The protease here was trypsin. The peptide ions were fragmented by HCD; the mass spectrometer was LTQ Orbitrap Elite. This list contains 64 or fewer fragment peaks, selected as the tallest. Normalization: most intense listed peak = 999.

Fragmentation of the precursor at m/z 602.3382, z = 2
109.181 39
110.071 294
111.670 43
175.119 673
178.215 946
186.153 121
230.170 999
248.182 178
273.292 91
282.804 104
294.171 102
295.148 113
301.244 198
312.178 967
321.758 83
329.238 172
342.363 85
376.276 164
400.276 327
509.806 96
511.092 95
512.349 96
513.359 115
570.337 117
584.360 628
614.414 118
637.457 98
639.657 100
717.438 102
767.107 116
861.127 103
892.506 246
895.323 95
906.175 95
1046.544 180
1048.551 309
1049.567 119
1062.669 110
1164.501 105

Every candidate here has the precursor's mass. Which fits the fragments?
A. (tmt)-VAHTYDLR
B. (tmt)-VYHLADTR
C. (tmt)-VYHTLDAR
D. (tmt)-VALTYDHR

(tmt)-VALTYDHR, listed as D. Matches among the b and y ions: 3 for A, 2 for B, 2 for C and 7 for D.

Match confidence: secure
Fragment assignments:
tag ion 230.170
y(2) 312.178
y(1) 175.119
b(2) 400.276
imm(H) 110.071
b(6) 892.506
a(1) 301.244
b(1) 329.238
b(4) 614.414
b(3) 513.359
y(2)-17 295.148